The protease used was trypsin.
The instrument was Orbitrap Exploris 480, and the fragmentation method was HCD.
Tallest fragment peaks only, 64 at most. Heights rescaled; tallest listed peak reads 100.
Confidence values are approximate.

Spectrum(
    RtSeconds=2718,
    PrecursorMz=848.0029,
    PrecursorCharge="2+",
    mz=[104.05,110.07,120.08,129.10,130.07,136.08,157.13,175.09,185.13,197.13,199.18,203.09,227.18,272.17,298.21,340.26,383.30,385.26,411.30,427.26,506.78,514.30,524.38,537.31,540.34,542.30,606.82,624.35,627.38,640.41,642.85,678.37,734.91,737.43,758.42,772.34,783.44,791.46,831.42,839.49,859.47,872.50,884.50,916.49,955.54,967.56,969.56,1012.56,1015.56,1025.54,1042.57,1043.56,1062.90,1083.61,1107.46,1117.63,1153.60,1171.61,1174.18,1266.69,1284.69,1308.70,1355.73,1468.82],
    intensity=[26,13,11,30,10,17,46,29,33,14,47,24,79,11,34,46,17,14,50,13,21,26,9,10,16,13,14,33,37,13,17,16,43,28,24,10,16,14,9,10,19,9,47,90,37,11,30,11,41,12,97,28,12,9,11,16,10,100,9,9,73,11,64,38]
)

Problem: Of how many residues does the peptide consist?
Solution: 15 amino acid residues.

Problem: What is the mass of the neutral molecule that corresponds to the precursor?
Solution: It is 1693.991 Da, since (m/z − 1.00728) × 2 gives that value.

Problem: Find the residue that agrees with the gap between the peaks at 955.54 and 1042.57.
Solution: Subtraction gives 87.03, which matches the residue mass of serine (S) (87.03).

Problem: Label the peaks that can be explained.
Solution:
- 120.08: immonium F
- 129.10: y1-H2O
- 136.08: immonium Y
- 157.13: LA-CO internal
- 185.13: LA internal
- 199.18: a2
- 227.18: b2
- 298.21: LLA internal
- 340.26: b3
- 383.30: a4
- 411.30: b4
- 427.26: LALE internal
- 524.38: b5
- 537.31: y4
- 624.35: y5
- 642.85: y11 2+
- 678.37: y12 2+
- 734.91: y13 2+
- 737.43: y6
- 791.46: y14 2+
- 839.49: parent-NH3 2+
- 884.50: y7
- 955.54: y8
- 1025.54: y9-NH3
- 1042.57: y9
- 1153.60: y10-H2O
- 1171.61: y10
- 1266.69: y11-H2O
- 1284.69: y11
- 1355.73: y12
- 1468.82: y13

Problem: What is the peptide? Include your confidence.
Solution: ILLALESAFLSAYRK
Match confidence: very likely, 90%

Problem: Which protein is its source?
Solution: Transcription termination/antitermination protein NusA (nusA, B2UQQ4), residues 23 to 37.

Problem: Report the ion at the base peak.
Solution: For m/z 1171.61, the assignment is y10: the last 10 residues (ESAFLSAYRK), charge 1+.